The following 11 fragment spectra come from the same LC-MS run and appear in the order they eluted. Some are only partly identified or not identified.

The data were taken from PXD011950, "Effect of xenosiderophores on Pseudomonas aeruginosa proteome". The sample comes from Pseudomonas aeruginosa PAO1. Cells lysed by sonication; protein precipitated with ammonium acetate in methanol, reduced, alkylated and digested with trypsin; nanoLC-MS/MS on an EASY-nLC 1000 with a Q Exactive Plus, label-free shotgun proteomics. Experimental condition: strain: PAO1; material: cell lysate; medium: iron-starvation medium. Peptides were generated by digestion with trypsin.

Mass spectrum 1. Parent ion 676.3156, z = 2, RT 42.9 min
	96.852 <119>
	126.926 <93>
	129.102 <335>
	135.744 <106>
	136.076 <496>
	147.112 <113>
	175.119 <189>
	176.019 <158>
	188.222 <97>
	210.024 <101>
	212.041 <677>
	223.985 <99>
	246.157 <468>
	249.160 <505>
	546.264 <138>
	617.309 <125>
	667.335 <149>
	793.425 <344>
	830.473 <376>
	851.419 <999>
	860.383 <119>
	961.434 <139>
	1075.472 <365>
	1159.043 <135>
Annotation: 175.12 y1; 246.16 y2; 546.26 y5; 860.38 y8; 961.43 y9; 1075.47 y10; 249.16 a2; 136.08 immonium Y
Ranking:
#1 LYNTNEANAN[Deamidated]AR [fairly high, 95%]
PTMs: deamidation on N10; Chemical formula: C55H86N18O22; Theoretical neutral mass: 1350.6164 Da; Intensity explained: 38%

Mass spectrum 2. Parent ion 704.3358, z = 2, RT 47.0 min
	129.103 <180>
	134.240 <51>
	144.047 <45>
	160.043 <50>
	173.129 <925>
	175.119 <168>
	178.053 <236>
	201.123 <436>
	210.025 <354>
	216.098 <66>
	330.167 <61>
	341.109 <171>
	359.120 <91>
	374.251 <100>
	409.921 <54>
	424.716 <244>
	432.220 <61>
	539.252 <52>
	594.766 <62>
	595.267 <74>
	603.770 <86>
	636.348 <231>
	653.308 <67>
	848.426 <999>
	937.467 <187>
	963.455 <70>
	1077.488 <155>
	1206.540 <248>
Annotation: 175.12 y1; 374.25 y3; 636.35 y5; 848.43 y7; 424.72 y7++; 963.46 y8; 1077.49 y9; 539.25 y9++; 1206.54 y10; 603.77 y10++; 653.31 y11++; 201.12 b2; 330.17 b3; 594.77 y10-H2O++; 173.13 a2; 341.11 internal END-H2O; 359.12 internal END; 595.27 y10-H2O++ iso1
Ranking:
#1 TVENDPDFDKAR isolated at M+1 [high, 99%]
PTMs: none; Chemical formula: C59H91N17O23; Theoretical neutral mass: 1405.6474 Da; Intensity explained: 77%; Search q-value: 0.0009

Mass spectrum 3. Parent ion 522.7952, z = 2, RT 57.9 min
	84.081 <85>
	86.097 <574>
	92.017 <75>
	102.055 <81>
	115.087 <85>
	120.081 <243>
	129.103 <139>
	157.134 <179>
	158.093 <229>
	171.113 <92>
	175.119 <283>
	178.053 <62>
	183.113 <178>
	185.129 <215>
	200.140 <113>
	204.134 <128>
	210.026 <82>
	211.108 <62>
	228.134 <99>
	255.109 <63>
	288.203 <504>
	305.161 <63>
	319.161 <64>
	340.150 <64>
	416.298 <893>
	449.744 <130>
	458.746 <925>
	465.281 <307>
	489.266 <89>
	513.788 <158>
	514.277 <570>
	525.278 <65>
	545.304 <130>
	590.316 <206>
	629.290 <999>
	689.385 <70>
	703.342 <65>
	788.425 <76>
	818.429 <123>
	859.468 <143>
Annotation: 175.12 y1; 545.30 y5; 788.43 y8; 859.47 y9; 185.13 b2; 158.09 y1-NH3; 157.13 a2; 513.79 p-NH3++; 86.10 immonium L/I; 102.06 immonium E
Ranking:
#1 IAAGSVGIAER isolated at M+1 [very low, 35%]
#2 LAAGSVGIAER isolated at M+1 [very low, 35%]
Leucine and isoleucine cannot be told apart here.

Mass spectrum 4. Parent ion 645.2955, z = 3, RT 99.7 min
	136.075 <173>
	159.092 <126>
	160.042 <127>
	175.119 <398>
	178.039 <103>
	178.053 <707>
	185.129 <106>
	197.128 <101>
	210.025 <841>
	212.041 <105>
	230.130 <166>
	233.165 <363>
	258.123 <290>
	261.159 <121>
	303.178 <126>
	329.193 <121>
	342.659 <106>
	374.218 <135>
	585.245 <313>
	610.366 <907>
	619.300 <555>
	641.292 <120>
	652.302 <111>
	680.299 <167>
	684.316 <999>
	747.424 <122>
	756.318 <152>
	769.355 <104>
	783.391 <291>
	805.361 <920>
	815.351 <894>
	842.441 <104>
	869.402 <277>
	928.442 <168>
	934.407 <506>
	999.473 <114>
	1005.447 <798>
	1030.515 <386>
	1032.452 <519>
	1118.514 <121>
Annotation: 175.12 y1; 303.18 y2; 619.30 y5; 805.36 y7; 934.41 y8; 1005.45 y9; 1118.51 y10; 585.25 b5; 684.32 b6; 342.66 b6++; 815.35 b7; 928.44 b8; 999.47 b9; 185.13 internal IA
Ranking:
#1 HSLSC[Carbamidomethyl]VMIAEGEGQMQR isolated at M+1 [high, 99%]
PTMs: carbamidomethylation on C5; Chemical formula: C77H129N25O27S3; Theoretical neutral mass: 1931.8652 Da; Intensity explained: 48%; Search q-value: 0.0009

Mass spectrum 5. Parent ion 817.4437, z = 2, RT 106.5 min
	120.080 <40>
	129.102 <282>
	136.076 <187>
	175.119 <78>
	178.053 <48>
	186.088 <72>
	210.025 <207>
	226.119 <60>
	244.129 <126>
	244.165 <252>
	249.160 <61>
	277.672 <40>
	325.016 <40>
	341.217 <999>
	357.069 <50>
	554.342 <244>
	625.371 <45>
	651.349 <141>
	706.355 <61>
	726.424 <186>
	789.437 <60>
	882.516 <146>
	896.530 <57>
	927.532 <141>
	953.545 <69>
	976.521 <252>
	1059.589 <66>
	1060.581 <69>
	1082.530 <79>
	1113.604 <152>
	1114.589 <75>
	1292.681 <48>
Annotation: 244.17 y2; 341.22 y3; 927.53 y8; 1113.60 y9; 706.36 b5; 1082.53 b8; 1292.68 b10; 129.10 y1-H2O; 249.16 a2; 226.12 internal QP; 244.13 internal DK; 120.08 immonium F; 136.08 immonium Y
Ranking:
#1 IYDKWFTQPIPPK isolated at M+1 [fairly high, 90%]
PTMs: none; Chemical formula: C81H117N17O19; Theoretical neutral mass: 1631.8712 Da; Intensity explained: 56%; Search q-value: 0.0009

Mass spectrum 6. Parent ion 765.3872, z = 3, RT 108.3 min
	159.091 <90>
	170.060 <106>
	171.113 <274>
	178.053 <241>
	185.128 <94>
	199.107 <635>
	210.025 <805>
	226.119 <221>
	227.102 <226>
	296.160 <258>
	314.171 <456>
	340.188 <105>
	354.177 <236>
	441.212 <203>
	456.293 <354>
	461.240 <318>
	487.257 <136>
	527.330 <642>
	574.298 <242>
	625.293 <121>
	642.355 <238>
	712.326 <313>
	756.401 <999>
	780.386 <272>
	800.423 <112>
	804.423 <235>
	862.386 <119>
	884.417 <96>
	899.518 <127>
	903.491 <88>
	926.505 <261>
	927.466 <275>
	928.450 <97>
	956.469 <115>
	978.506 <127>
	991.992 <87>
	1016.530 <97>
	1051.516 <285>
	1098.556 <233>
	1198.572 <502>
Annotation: 456.29 y4; 527.33 y5; 642.36 y6; 756.40 y7; 926.51 y9; 1098.56 y11; 185.13 b2; 884.42 b18++; 296.16 b3-NH3; 1051.52 b22-H2O++
Ranking:
#1 ALQGN[Deamidated]GHTVGFLGDGINDAPALR [medium, 65%]
#2 ALQ[Deamidated]GNGHTVGFLGDGINDAPALR [very low, 25%]

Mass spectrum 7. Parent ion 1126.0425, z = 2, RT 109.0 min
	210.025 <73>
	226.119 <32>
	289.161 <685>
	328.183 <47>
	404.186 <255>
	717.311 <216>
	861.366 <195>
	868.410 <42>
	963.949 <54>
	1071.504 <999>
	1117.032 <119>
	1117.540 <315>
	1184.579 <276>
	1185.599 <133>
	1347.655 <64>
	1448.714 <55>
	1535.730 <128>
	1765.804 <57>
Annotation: 289.16 y2; 404.19 y3; 717.31 y6; 861.37 y8; 1071.50 y10; 1184.58 y11; 1347.66 y12; 1448.71 y13; 1535.73 y14; 1765.80 y16; 328.18 b3; 1117.03 p-H2O++; 1117.54 p-NH3++
Ranking:
#1 VDLASTESTYLPIGSPTDN[Deamidated]NR [high, 98%]
PTMs: deamidation on N19; Chemical formula: C95H151N25O38; Theoretical neutral mass: 2250.0652 Da; Intensity explained: 91%; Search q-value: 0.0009

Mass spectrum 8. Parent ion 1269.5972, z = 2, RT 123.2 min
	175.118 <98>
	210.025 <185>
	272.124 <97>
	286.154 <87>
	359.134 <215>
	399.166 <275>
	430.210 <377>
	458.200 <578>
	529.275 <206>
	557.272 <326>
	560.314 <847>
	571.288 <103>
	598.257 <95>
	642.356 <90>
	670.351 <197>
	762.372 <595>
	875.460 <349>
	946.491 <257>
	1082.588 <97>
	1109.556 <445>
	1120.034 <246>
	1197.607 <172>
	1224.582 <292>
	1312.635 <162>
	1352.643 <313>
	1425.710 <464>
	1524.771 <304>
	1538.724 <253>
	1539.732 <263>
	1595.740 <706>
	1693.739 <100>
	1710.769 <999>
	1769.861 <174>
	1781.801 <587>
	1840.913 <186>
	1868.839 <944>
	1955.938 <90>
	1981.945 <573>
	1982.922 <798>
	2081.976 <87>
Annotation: 175.12 y1; 560.31 y6; 762.37 y8; 875.46 y9; 946.49 y10; 1109.56 y11; 1224.58 y12; 1352.64 y13; 1538.72 y14; 1595.74 y15; 1710.77 y16; 1781.80 y17; 1868.84 y18; 272.12 b3; 458.20 b4; 557.27 b5; 670.35 b6; 1693.74 y16-NH3; 430.21 a4; 529.28 a5; 642.36 a6; 286.15 internal WV; 359.13 internal GDW; 1539.73 y14 iso1
Ranking:
#1 VGDWVLSAN[Deamidated]GWQDYALSDGSGLAR [high, 99%]
PTMs: deamidation on N9; Chemical formula: C112H164N30O38; Theoretical neutral mass: 2537.1823 Da; Intensity explained: 70%; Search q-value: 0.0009

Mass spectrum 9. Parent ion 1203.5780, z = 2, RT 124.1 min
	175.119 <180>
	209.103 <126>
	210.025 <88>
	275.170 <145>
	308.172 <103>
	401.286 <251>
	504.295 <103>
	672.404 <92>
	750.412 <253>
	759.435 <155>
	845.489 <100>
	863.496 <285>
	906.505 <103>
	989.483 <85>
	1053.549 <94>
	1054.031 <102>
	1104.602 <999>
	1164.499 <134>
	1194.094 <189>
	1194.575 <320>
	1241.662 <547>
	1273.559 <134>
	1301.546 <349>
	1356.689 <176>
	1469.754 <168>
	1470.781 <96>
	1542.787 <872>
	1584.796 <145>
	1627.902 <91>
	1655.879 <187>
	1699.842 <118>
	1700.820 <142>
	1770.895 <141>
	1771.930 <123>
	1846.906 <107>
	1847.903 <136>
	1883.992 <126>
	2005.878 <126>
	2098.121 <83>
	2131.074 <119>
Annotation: 175.12 y1; 401.29 y3; 672.40 y6; 759.44 y7; 906.51 y8; 1104.60 y10; 1241.66 y11; 1356.69 y12; 1584.80 y14; 1699.84 y15; 1846.91 y16; 1301.55 b11; 1273.56 a11; 1847.90 y16 iso1
Ranking:
#1 IGEQMFDDLDHPTFSGVDLLR isolated at M+1 [low, 50%]
#2 LGEQMFDDLDHPTFSGVDLLR isolated at M+1 [low, 50%]
Leucine and isoleucine cannot be told apart here.

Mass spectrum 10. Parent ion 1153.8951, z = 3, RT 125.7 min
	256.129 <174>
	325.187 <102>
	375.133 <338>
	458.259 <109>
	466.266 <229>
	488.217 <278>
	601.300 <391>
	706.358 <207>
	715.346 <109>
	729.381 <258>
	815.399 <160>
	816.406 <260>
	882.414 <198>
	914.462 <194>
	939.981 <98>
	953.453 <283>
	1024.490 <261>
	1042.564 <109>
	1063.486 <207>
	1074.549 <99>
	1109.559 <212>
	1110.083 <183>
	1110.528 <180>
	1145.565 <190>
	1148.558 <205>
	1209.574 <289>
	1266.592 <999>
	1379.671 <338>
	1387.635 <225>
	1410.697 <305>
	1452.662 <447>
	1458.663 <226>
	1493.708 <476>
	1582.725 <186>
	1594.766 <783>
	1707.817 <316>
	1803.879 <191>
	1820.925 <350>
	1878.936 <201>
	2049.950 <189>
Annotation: 466.27 y4; 815.40 y7; 914.46 y8; 1410.70 y12; 256.13 b3-H2O; 816.41 y7 iso1
Ranking:
#1 SSVWNLESDSHPEIPAGELPYHVVAYDYGVK isolated at M+1 [low, 45%]
#2 SSVWN[Deamidated]LESDSHPEIPAGELPYHVVAYDYGVK [very low, 10%]
Either deamidation, or the instrument picked a heavier isotope.

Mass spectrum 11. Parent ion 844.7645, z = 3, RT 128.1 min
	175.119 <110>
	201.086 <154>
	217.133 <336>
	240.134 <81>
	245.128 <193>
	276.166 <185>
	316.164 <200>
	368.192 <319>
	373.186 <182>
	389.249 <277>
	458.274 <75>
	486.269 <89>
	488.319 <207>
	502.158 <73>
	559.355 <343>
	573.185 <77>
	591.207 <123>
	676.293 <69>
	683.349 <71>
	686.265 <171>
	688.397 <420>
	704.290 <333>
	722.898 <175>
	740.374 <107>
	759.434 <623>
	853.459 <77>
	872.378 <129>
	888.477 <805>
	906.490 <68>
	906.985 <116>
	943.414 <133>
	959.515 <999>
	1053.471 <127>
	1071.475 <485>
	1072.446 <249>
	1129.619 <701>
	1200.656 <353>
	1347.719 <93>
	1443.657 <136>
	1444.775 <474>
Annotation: 175.12 y1; 276.17 y2; 389.25 y3; 488.32 y4; 559.36 y5; 688.40 y6; 759.43 y7; 888.48 y8; 959.52 y9; 1129.62 y11; 1200.66 y12; 1347.72 y13; 1444.78 y14; 722.90 y14++; 906.49 y18++; 201.09 b2; 217.13 internal PF-CO; 240.13 internal PAA; 245.13 internal PF; 316.16 internal PFA; 368.19 internal PAAQ; 373.19 internal QPF; 486.27 internal PFAGL; 906.99 y18++ iso1
Ranking:
#1 AEGSMELPAAQPFAGLAEAEAVLTR isolated at M+3 [high, 99%]
PTMs: none; Chemical formula: C110H177N29O37S; Theoretical neutral mass: 2528.2581 Da; Intensity explained: 75%